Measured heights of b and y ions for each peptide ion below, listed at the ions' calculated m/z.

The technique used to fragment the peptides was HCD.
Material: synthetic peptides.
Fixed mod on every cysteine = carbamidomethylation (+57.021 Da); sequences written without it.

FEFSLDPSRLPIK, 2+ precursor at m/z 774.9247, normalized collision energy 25
147.113 15 y1
260.197 1 y2
277.118 31 b2
357.250 18 y3
405.763 2 y7²⁺
424.187 13 b3
463.277 1 y8²⁺
470.334 5 y4
511.219 8 b4
519.819 2 y9²⁺
540.261 2 b9²⁺
563.335 9 y10²⁺
596.803 3 b10²⁺
624.303 4 b5
626.435 1 y5
636.869 53 y11²⁺
645.330 8 b11²⁺
701.390 7 y12²⁺
701.872 8 b12²⁺
713.467 2 y6
739.330 33 b6
810.520 100 y7
925.547 30 y8
1038.631 11 y9
1079.516 5 b9
1125.663 16 y10
1192.600 18 b10
1272.731 11 y11
1402.737 15 b12

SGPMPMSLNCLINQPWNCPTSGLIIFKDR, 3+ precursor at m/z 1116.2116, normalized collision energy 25
175.119 24 y1
242.114 90 b3
373.154 22 b4
418.241 7 y3
565.309 15 y4
601.247 6 b6
623.861 16 y11²⁺
703.877 8 y12²⁺
760.898 10 y13²⁺
791.477 6 y6
902.464 55 y15²⁺
966.493 6 y16²⁺
1023.515 19 y17²⁺
1080.057 9 y18²⁺
1136.599 8 y19²⁺
1216.614 12 y20²⁺
1246.715 30 y11
1273.636 14 y21²⁺
1301.605 6 b12
1330.178 12 y22²⁺
1373.694 29 y23²⁺
1406.746 11 y12
1487.740 100 y25²⁺
1520.789 7 y13
1543.707 11 b14
1553.261 7 y26²⁺
1803.921 11 y15

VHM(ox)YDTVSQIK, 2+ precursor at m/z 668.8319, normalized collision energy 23
147.113 12 y1
237.135 93 b2
260.197 10 y2
384.170 25 b3
388.255 3 y3
475.287 12 y4
539.237 2 b9²⁺
547.233 5 b4
574.356 3 y5
595.779 4 b10²⁺
619.298 100 y10²⁺
662.260 7 b5
675.404 11 y6
763.308 3 b6
790.430 10 y7
862.376 8 b7
949.408 2 b8
953.494 35 y8
1077.467 8 b9
1100.529 83 y9
1190.551 7 b10

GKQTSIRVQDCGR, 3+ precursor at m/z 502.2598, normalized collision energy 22
175.119 1 y1
186.124 2 b2
314.182 1 b3
386.227 1 b7²⁺
392.171 1 y3
415.230 1 b4
435.761 1 b8²⁺
445.717 1 y7²⁺
499.791 1 b9²⁺
502.259 100 y8²⁺
502.262 100 b5
507.198 1 y4
545.775 1 y9²⁺
557.304 1 b10²⁺
596.299 3 y10²⁺
615.346 1 b6
635.257 1 y5
660.328 6 y11²⁺
665.830 1 b12²⁺
734.325 1 y6

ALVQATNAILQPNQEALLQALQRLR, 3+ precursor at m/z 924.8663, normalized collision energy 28
175.119 22 y1
185.128 35 b2
284.197 18 b3
483.293 13 b5
769.420 20 b8
825.476 90 y14²⁺
889.505 54 y15²⁺
946.047 97 y16²⁺
1002.589 74 y17²⁺
1038.108 51 y18²⁺
1095.129 51 y19²⁺
1145.653 100 y20²⁺
1181.172 85 y21²⁺
1245.201 33 y22²⁺
1294.735 12 y23²⁺

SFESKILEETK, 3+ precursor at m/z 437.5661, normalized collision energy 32
147.113 60 y1
189.105 5 y3²⁺
235.108 40 b2
248.160 85 y2
310.169 2 y5²⁺
364.150 7 b3
377.203 21 y3
430.758 20 y7²⁺
451.182 2 b4
474.274 21 y8²⁺
506.246 46 y4
538.795 18 y9²⁺
579.277 2 b5
612.330 23 y10²⁺
619.330 100 y5
732.414 73 y6
860.509 10 y7
947.541 12 y8

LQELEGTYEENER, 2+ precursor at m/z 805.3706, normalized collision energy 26
175.119 3 y1
242.150 59 b2
371.193 54 b3
484.277 14 b4
547.247 8 y4
613.319 5 b5
676.290 15 y5
748.829 5 y12²⁺
839.353 25 y6
940.401 18 y7
997.422 100 y8
1126.465 75 y9
1239.549 44 y10
1368.591 80 y11

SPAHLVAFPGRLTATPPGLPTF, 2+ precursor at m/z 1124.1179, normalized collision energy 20
364.187 22 y3
393.188 8 b4
477.271 2 y4
506.272 18 b5
605.341 23 b6
631.345 5 y6
676.378 21 b7
728.398 100 y7
808.949 2 b16²⁺
823.446 33 b8
829.445 12 y8
885.986 3 b18²⁺
900.483 4 y9
942.528 56 b19²⁺
991.055 2 b20²⁺
996.557 5 y19²⁺
1001.530 3 y10
1032.075 4 y20²⁺
1041.578 5 b21²⁺
1114.614 2 y11
1133.621 2 b11
1246.705 2 b12
1270.715 2 y12
1327.737 2 y13
1347.753 4 b13
1418.790 9 b14
1424.790 26 y14
1519.838 55 b15
1571.858 11 y15
1642.895 12 y16
1741.964 8 y17
1855.048 2 y18
1884.049 6 b19

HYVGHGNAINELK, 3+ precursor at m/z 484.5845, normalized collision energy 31
147.113 43 y1
260.197 43 y2
297.643 50 b5²⁺
301.130 33 b2
326.154 25 b6²⁺
383.175 62 b7²⁺
389.239 6 y3
400.198 4 b3
418.694 100 b8²⁺
457.219 43 b4
475.236 30 b9²⁺
498.267 15 y9²⁺
503.282 24 y4
526.778 13 y10²⁺
532.257 74 b10²⁺
576.312 16 y11²⁺
594.278 9 b5
596.778 51 b11²⁺
616.366 17 y5
651.300 3 b6
653.320 1 b12²⁺
657.844 24 y12²⁺
687.404 17 y6
765.343 5 b7
801.446 12 y7
836.380 10 b8
858.468 34 y8
949.464 8 b9
995.527 1 y9
1052.548 4 y10
1063.507 3 b10
1192.549 3 b11